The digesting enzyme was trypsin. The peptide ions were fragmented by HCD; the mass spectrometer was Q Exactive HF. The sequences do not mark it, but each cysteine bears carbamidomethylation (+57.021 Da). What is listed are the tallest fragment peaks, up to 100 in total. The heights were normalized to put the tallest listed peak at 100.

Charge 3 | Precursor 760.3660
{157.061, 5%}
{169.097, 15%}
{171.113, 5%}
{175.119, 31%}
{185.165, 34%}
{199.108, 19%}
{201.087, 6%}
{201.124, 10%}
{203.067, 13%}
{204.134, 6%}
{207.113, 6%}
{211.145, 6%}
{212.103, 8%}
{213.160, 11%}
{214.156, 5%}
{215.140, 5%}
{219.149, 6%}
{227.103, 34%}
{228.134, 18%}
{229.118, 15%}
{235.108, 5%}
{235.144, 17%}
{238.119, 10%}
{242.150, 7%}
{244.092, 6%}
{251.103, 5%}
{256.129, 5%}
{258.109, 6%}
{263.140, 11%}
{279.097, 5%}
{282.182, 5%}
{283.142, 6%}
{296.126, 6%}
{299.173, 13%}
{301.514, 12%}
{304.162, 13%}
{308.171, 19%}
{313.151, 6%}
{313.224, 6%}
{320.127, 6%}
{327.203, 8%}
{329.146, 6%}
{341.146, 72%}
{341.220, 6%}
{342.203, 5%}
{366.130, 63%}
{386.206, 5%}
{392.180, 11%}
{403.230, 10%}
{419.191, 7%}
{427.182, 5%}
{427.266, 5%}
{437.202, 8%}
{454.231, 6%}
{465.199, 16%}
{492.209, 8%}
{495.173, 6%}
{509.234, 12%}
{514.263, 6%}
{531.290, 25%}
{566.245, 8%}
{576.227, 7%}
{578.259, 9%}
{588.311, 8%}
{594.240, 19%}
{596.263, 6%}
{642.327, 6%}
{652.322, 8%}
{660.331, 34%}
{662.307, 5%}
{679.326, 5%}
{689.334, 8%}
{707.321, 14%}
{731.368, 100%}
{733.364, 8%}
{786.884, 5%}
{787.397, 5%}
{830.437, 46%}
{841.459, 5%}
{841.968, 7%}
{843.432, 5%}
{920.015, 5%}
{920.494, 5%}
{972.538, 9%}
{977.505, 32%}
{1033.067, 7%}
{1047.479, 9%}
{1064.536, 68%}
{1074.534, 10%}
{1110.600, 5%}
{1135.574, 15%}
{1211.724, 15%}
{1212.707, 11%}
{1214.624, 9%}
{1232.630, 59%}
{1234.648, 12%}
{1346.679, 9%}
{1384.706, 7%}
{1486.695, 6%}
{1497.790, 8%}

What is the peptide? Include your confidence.
SDYVELPENPASFVAEQVER, almost certain

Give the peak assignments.
| m/z | ion |
|---|---|
| 169.097 | PA internal |
| 171.113 | VA internal |
| 175.119 | y1 |
| 199.108 | PE-CO internal |
| 201.087 | AE internal |
| 201.124 | VE-CO internal |
| 203.067 | b2 |
| 207.113 | SF-CO internal |
| 211.145 | LP internal |
| 212.103 | NP internal |
| 227.103 | PE internal |
| 228.134 | QV internal |
| 229.118 | VE internal |
| 235.108 | SF internal |
| 235.144 | YV-CO internal |
| 238.119 | PAS-H2O internal |
| 244.092 | EN internal |
| 251.103 | DY-CO internal |
| 256.129 | PAS internal |
| 258.109 | EQ internal |
| 263.140 | YV internal |
| 279.097 | DY internal |
| 283.142 | NPA internal |
| 304.162 | y2 |
| 329.146 | AEQ internal |
| 341.146 | PEN internal |
| 342.203 | VEL internal |
| 366.130 | b3 |
| 386.206 | y3-NH3 |
| 392.180 | YVE internal |
| 403.230 | y3 |
| 437.202 | a4 |
| 454.231 | LPEN internal |
| 465.199 | b4 |
| 509.234 | PENPA internal |
| 514.263 | y4-NH3 |
| 531.290 | y4 |
| 566.245 | a5 |
| 576.227 | b5-H2O |
| 594.240 | b5 |
| 596.263 | PENPAS internal |
| 642.327 | y5-H2O |
| 660.331 | y5 |
| 679.326 | a6 |
| 707.321 | b6 |
| 731.368 | y6 |
| 786.884 | y14++ |
| 830.437 | y7 |
| 843.432 | y15++ |
| 977.505 | y8 |
| 1064.536 | y9 |
| 1135.574 | y10 |
| 1214.624 | y11-H2O |
| 1232.630 | y11 |
| 1346.679 | y12 |

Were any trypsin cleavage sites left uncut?
There are none.